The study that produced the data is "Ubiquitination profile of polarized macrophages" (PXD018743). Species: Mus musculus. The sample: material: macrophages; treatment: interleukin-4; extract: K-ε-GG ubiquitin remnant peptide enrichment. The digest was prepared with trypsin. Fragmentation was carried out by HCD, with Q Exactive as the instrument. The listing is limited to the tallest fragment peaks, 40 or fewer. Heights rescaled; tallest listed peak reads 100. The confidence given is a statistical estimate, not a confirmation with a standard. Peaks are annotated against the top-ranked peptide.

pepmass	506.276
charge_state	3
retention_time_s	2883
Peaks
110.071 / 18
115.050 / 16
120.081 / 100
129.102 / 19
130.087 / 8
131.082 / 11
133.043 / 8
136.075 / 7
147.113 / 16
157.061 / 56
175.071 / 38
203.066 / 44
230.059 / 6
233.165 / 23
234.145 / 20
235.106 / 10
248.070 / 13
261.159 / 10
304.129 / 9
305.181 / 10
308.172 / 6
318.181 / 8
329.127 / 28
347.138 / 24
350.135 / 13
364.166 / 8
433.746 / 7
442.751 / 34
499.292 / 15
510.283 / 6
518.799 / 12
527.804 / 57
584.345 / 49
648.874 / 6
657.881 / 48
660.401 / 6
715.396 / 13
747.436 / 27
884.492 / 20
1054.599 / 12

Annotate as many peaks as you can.
- Imm-F, 120.081
- y9++, 527.804
- y10++, 584.345
- y11++, 657.881
- b2, 203.066
- a2, 175.071
- y7++, 442.751
- y6, 747.436
- int. FL-CO, 233.165
- y7, 884.492
- y2, 234.145
- y1-H2O, 129.102
- Imm-H, 110.071
- y1, 147.113
- y8++, 499.292
- y12++, 715.396
- b3, 350.135
- y9-H2O++, 518.799
- y9, 1054.599
- int. FL, 261.159
- y3, 305.181
- int. FLG, 318.181
- y1-NH3, 130.087
- y7-H2O++, 433.746
- int. GLH, 308.172
- y5, 660.401
- y11-H2O++, 648.874

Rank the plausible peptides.
SDFLGLHSK[GG]LASK
Probability correct: 99%